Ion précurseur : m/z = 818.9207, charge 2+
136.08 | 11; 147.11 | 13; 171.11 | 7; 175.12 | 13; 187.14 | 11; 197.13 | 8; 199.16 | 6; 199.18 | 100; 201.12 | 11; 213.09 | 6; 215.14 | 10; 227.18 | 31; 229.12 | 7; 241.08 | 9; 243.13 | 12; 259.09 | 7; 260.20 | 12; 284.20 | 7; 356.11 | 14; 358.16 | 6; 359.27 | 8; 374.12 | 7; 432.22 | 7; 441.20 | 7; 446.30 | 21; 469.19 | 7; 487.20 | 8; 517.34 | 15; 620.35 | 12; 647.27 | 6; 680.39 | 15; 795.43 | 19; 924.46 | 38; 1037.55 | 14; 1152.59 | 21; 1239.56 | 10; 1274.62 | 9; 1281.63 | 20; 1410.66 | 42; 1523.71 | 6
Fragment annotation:
147.11	y1 +K
260.20	y2 +I
359.27	y3 +V
446.30	y4 +S
517.34	y5 +A
680.39	y6 +Y
795.43	y7 +N[Deamidated]
924.46	y8 +E
1037.55	y9 +I
1152.59	y10 +D
1281.63	y11 +E
1410.66	y12 +E
227.18	b2 +II
199.18	a2
201.12	int. DI-CO
215.14	int. IE-CO
229.12	int. DI
241.08	int. EE-H2O
243.13	int. IE
259.09	int. EE
356.11	int. EED-H2O
358.16	int. EDI
374.12	int. EED
487.20	int. IEED
136.08	imm(Y)
Likeliest peptide: IIEEDIEN[Deamidated]YASVIK
How sure: 0.99
Formula: C73H117N15O27 | Monoisotopic mass: 1635.8243 Da | Error: +1.5 ppm | Backbone bonds with an ion: 12 of 13

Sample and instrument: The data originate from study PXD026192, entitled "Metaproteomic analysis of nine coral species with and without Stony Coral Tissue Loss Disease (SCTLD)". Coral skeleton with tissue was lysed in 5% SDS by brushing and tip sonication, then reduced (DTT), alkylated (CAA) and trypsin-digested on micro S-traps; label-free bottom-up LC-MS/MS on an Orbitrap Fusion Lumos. Experimental condition: organism: Pseudodiploria strigosa; material: coral nubbin (tissue with skeleton). The proteins had been digested by trypsin. Spectrometer: Orbitrap Fusion Lumos.